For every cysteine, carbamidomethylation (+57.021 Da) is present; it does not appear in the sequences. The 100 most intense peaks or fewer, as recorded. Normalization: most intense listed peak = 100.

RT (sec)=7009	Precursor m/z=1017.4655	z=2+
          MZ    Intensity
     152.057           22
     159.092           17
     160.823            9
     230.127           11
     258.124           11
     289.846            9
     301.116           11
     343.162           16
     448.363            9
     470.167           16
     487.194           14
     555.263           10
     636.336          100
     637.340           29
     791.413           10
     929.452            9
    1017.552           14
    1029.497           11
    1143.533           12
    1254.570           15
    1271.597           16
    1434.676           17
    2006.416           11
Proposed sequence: WANDLYQNTYEPGSTFK
Conf.: strong
Mods: none
Molecular formula: C93H128N22O30
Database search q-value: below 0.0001
Observed mass: 2032.916 Da
Fragment matches: y6 = 636.336 | y6 isotope = 637.340 | imm W = 159.092 | y11 = 1271.597 | int(NDL) = 343.162 | b4-NH3 = 470.167 | y11-NH3 = 1254.570 | b4 = 487.194 | y10 = 1143.533 | a2 = 230.127 | y9 = 1029.497 | int(AND) = 301.116 | b2 = 258.124

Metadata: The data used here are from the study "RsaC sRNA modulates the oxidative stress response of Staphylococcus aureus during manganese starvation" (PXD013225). The sample is from Staphylococcus aureus. Proteolytic enzyme: trypsin.